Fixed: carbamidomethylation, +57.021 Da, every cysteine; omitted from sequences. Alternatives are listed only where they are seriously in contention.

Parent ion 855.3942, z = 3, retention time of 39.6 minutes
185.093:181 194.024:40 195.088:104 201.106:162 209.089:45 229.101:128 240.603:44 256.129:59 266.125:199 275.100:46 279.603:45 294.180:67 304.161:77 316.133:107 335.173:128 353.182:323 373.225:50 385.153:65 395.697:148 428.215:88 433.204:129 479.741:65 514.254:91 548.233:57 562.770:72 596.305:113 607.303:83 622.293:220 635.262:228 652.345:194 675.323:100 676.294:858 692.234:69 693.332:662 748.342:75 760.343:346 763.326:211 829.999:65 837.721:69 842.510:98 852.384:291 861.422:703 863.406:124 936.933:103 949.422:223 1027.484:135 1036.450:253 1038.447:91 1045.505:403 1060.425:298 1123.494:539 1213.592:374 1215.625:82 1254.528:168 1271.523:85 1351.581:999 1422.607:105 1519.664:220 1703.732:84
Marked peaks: y(2) +ER 304.16; y(3) +E 433.20; y(4) +D 548.23; y(5) +S 635.26; y(6) +Q 763.33; y(8) +SV 949.42; y(9) +S 1036.45; y(10) +S 1123.49; y(11) +M 1254.53; y(12) +P 1351.58; y(12)++ 676.29; y(13) +A 1422.61; y(14) +P 1519.66; y(14)++ 760.34; y(16) +PS 1703.73; y(16)++ 852.38; b(2) +GH 195.09; b(3) +A 266.13; b(7) 622.29; b(8) +A 693.33; b(9)++ +P 395.70; b(10) +A 861.42; b(11)++ +P 479.74; b(12) +S 1045.51; b(14) +PA 1213.59; b(14)++ 607.30; b(8)-H2O 675.32; b(12)-H2O 1027.48; b(12)-H2O++ 514.25; b(13)-H2O++ 562.77; int. PS 185.09; int. PM-CO 201.11; int. PM 229.10; int. APS 256.13; int. PMS 316.13; int. PAPS 353.18; int. PSTAA 428.22
Suggested sequence: GHAPSTAAPAPSPAPMSSSVQSDEER, probability 0.99
Mods: none; Molecular formula: C105H166N32O41S; Source protein: Transmembrane protein 163 (Tmem163, Q8C996); Location: 24-49; Residues the ladder does not order: G1-H2, P4-A7, S19-V20, E25-R26

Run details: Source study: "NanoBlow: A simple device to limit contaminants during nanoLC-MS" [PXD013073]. organism=Mus musculus. The study tests a simple gas-curtain device (NanoBlow) that keeps contaminant ions out of the mass spectrometer inlet during nanoLC-MS. A mouse brain tryptic digest was injected repeatedly at two peptide loads to follow contaminant build-up and peptide identifications over many injections. Sample conditions: material: brain tryptic digest; dose: 100 ng peptide injected. Digestion: trypsin. Instrument and fragmentation method: Q Exactive, HCD.